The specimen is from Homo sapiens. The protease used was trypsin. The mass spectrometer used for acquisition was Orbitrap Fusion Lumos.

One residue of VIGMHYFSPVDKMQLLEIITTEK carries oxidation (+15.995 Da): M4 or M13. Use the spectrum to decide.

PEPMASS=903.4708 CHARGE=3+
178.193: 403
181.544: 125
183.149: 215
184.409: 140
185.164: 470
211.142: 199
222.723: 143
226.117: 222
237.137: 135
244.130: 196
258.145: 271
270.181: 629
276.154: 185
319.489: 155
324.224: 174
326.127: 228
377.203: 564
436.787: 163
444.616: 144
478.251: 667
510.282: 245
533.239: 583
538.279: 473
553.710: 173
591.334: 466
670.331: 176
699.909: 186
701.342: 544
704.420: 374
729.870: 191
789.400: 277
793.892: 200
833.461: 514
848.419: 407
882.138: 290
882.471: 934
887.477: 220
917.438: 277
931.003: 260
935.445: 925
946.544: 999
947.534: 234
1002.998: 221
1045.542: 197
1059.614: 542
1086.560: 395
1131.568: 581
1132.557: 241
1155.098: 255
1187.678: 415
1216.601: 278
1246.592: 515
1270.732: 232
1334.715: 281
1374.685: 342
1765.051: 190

The site that agrees with b6 at 701.342, b8 at 935.445 and b10 at 1131.568 is M13 and not M4. The peptide is VIGMHYFSPVDKM[Oxidation]QLLEIITTEK; the site is M13.

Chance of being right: 99%
Assignments:
276.15  y2
377.20  y3
478.25  y4
591.33  y5
704.42  y6
833.46  y7
946.54  y8
1187.68  y10
1334.72  y11
887.48  y15^2
931.00  y16^2
270.18  b3
538.28  b5
701.34  b6
848.42  b7
935.45  b8
1131.57  b10
1246.59  b11
1374.69  b12
1003.00  b17^2
258.15  y2-H2O
917.44  b8-H2O
185.16  a2
510.28  a5
882.14  precursor-CH4SO^3
244.13  internal DK
326.13  internal GMH